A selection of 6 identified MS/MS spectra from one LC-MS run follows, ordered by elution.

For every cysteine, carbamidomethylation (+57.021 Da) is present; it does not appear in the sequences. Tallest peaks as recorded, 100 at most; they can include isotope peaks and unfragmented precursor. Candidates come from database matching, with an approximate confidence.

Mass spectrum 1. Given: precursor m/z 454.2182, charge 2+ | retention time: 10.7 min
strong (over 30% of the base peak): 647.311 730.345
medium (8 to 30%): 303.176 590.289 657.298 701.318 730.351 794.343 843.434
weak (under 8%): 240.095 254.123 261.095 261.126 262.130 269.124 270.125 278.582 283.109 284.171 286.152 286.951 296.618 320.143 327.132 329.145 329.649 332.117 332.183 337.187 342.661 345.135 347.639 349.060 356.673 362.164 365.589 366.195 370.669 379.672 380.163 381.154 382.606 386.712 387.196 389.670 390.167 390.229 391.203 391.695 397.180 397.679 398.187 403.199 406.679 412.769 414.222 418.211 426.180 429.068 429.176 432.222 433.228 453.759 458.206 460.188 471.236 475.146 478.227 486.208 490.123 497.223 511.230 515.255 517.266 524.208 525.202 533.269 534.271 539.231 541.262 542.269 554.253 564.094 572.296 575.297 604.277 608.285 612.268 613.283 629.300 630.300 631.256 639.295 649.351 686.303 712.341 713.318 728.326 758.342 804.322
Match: LM(ox)GGTEQR (very high, 99%)
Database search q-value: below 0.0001 | Protein match: Ribosome maturation factor RimP (rimP, B8GX01) | Species: Caulobacter vibrioides | Stretches of unproven order: Q7-R8
Explained peaks: 303.176 y2, 432.222 y3, 533.269 y4, 590.289 y5, 647.311 y6, 794.343 y7, 261.126 b2, 286.152 y2-NH3, 515.255 y4-H2O, 629.300 y6-H2O, 730.345 y7-CH4SO, 458.206 b5-H2O, 541.262 b6-CH4SO, 433.228 y3 13C, 630.300 y6-H2O 13C

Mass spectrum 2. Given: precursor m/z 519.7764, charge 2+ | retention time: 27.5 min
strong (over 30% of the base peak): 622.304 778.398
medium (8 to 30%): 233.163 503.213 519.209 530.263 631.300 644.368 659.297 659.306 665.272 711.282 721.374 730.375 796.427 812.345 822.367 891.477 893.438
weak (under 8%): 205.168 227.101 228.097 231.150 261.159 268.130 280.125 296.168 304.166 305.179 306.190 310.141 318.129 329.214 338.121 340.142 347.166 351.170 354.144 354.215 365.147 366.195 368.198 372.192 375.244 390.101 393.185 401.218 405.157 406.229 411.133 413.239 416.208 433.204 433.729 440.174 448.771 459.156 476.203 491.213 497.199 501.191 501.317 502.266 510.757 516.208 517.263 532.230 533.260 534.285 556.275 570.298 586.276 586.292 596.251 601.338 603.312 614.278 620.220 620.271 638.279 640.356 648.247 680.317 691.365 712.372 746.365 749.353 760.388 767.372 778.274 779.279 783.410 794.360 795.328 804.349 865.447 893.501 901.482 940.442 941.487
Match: FLGVSETSAK (very high, 99%)
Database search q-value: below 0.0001 | Protein match: Signal peptide peptidase A (sppA, A0A0H3C8B4) | Species: Caulobacter vibrioides | Stretches of unproven order: S5-E6, S8-K10
Explained peaks: 305.179 y3, 406.229 y4, 622.304 y6, 721.374 y7, 778.398 y8, 891.477 y9, 261.159 b2, 517.263 y5-H2O, 760.388 y8-H2O, 233.163 a2, 318.129 internal SET

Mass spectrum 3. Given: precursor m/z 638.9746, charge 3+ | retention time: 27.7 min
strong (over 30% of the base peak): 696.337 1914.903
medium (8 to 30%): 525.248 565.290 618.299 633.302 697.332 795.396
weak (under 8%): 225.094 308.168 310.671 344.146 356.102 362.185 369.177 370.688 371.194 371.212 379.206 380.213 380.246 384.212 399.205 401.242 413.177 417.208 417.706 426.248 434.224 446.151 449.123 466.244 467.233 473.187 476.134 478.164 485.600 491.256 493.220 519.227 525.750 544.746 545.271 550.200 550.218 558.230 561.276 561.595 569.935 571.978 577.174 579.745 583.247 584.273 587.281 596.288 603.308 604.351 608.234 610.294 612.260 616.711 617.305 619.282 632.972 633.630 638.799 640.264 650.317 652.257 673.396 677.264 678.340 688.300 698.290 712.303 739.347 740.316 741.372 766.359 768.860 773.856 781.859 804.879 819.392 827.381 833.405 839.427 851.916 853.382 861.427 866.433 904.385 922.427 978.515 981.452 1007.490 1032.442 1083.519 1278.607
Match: HGLAWMVATDHGGPNHSK (high, 90%)
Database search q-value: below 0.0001 | Protein match: Phosphoesterase (CCNA_01190, A0A0H3C7I9) | Species: Caulobacter vibrioides | Stretches of unproven order: H1-L3, T9-D10, G12-N15, H16-K18
Explained peaks: 371.212 y3, 833.405 y8, 417.208 y8++, 525.248 y10++, 768.860 y14++, 308.168 b3, 379.206 b4, 565.290 b5, 696.337 b6, 795.396 b7, 866.433 b8, 610.294 b11++, 467.233 y4-H2O, 678.340 y7-H2O, 1032.442 y10-NH3, 851.916 y16-H2O++, 632.972 precursor-H2O+++, 633.302 precursor-NH3+++, 1914.903 precursor, 525.750 y10++ 13C

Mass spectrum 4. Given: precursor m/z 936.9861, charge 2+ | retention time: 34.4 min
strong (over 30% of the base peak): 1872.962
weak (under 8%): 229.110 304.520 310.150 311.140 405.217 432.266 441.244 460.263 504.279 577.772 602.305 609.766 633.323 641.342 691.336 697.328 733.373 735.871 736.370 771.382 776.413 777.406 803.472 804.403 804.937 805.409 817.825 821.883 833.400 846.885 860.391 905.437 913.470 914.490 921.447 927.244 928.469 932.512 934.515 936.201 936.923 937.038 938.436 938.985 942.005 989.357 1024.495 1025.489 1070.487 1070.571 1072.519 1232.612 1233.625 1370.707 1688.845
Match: ALFATHYHELATLETR (high, 90%)
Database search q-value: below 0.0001 | Protein match: DNA mismatch repair protein MutS (mutS, Q9AC54) | Species: Caulobacter vibrioides | Stretches of unproven order: A1-L2, L10-L13, E14-R16
Explained peaks: 405.217 y3, 803.472 y7, 932.512 y8, 1232.612 y10, 735.871 y12++, 771.382 y13++, 1688.845 y14, 504.279 b5, 641.342 b6, 804.403 b7, 1070.487 b9, 602.305 y5-NH3, 914.490 y8-H2O, 776.413 a7, 928.469 precursor-NH3++, 1872.962 precursor, 736.370 y12++ 13C, 1233.625 y10 13C

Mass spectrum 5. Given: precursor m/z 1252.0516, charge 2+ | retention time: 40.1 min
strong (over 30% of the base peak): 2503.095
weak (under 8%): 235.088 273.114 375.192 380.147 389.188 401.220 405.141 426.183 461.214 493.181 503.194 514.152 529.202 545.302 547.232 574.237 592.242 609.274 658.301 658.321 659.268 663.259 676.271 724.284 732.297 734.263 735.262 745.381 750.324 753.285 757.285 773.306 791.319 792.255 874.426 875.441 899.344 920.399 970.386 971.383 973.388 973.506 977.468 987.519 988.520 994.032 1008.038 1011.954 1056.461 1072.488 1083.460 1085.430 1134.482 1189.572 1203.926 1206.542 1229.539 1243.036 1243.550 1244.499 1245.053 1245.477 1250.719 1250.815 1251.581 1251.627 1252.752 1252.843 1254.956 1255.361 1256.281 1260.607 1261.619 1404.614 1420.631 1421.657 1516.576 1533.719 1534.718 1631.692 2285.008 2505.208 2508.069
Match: MSGSGATCFALCASDIEAEGLAER (high, 90%)
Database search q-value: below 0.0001 | Protein match: 4-diphosphocytidyl-2-C-methyl-D-erythritol kinase (ispE, B8H510) | Species: Caulobacter vibrioides | Stretches of unproven order: M1-S2, G3-T7, C8-F9, S14-D15, A18-E19, G20-L21, A22-R24
Explained peaks: 375.192 y3, 545.302 y5, 745.381 y7, 874.426 y8, 987.519 y9, 1189.572 y11, 1260.607 y12, 1420.631 y13, 1533.719 y14, 2285.008 y22, 592.242 b7, 899.344 b9, 970.386 b10, 1083.460 b11, 1516.576 b15, 1134.482 y22-NH3++, 574.237 b7-H2O, 734.263 b8-H2O, 1243.036 precursor-H2O++, 2503.095 precursor, 988.520 y9 13C, 1261.619 y12 13C, 1534.718 y14 13C

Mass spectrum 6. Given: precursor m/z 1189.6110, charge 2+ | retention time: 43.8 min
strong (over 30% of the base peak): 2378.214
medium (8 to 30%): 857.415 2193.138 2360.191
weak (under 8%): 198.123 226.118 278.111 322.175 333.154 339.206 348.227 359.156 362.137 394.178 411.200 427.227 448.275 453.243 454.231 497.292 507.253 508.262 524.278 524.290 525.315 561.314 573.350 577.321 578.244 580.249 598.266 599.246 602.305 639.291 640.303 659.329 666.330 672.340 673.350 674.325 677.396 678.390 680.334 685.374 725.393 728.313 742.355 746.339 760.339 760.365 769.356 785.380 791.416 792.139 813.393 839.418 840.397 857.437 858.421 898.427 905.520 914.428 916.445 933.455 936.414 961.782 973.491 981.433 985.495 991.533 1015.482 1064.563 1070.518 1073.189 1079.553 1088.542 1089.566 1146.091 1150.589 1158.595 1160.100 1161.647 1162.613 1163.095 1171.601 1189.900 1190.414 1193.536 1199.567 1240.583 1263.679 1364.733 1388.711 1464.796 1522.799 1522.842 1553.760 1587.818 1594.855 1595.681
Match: ANPQLDFAGTTTGLSIDVETLSK (high, 90%)
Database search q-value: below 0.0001 | Protein match: OAR protein (CCNA_00974, A0A0H3C6X0) | Species: Caulobacter vibrioides | Stretches of unproven order: A1-N2, P3-Q4, D6-A8, G13-L14, S15-I16, D17-V18, T20-K23
Explained peaks: 448.275 y4, 577.321 y5, 791.416 y7, 991.533 y9, 1161.647 y11, 1464.796 y14, 2193.138 y21, 411.200 b4, 524.278 b5, 857.415 b8, 914.428 b9, 1015.482 b10, 1587.818 b16, 1088.542 y21-NH3++, 394.178 b4-NH3, 507.253 b5-NH3, 769.356 b7-NH3, 839.418 b8-H2O, 840.397 b8-NH3, 1199.567 b12-H2O, 2378.214 precursor, 339.206 internal PQL, 453.243 internal NPQL, 454.231 internal PQLD, 672.340 internal PQLDFA, 858.421 b8 13C

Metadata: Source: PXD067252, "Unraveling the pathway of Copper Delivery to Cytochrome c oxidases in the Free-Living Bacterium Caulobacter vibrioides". Species: Caulobacter vibrioides NA1000. Proteolytic enzyme: trypsin. Source instrument: timsTOF Pro.